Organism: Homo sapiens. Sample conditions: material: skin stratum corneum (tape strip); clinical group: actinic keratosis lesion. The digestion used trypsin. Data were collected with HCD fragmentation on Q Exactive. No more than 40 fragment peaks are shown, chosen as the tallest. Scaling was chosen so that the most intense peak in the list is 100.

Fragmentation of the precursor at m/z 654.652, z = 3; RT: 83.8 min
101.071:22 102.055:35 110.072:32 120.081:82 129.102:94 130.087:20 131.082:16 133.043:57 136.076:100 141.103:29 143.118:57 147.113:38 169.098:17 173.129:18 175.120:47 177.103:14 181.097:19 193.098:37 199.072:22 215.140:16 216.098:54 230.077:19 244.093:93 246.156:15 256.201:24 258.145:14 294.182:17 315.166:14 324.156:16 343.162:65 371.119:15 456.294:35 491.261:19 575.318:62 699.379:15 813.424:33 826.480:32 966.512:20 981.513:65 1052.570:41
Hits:
- (+57.02)-GEVITTYC(+57.02)PANNEPIAR - 70%
- none of these - 30%
Matched peaks:
y1 +R 175.120
y2 +A 246.156
y4 +PI 456.294
y6 +NE 699.379
y7 +N 813.424
y9 +PA 981.513
y9 2+ 491.261
b2 +(+57.02)-GE 244.093
b3 +V 343.162
a2 216.098
a3 315.166
Imm-E 102.055
Imm-C(cam) 133.043
Imm-Y 136.076